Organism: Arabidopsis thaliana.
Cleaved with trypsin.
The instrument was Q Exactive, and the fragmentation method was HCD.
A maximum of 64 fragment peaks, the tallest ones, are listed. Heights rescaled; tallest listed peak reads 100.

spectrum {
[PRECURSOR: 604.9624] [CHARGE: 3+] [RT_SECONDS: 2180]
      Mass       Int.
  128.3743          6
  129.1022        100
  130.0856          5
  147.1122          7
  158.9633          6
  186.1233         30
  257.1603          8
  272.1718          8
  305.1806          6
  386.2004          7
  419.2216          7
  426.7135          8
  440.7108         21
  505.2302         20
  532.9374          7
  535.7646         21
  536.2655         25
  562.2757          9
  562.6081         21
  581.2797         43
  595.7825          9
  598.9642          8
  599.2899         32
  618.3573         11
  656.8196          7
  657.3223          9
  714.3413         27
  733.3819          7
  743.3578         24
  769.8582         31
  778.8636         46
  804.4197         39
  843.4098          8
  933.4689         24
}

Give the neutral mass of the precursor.
It comes to 1811.865 Da, via (m/z − 1.00728) × 3.

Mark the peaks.
129.1022 y1-H2O | 130.0856 y1-NH3 | 147.1122 y1 | 186.1233 internal GK | 257.1603 b3 | 305.1806 y3 | 386.2004 b4 | 419.2216 y4 | 440.7108 b8^2+ | 505.2302 b9^2+ | 535.7646 y10^2+ | 536.2655 y10^2+ isotope | 562.2757 y15^3+ | 581.2797 y16^3+ | 598.9642 prec-H2O^3+ | 599.2899 prec-NH3^3+ | 618.3573 y6 | 656.8196 y12^2+ | 657.3223 y12^2+ isotope | 714.3413 y13^2+ | 733.3819 y7 | 743.3578 b7 | 769.8582 y14-H2O^2+ | 778.8636 y14^2+ | 804.4197 y8 | 933.4689 y9

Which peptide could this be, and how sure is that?
AGKEDIQ(deam)HEADKANGTK
Estimated probability: 0.95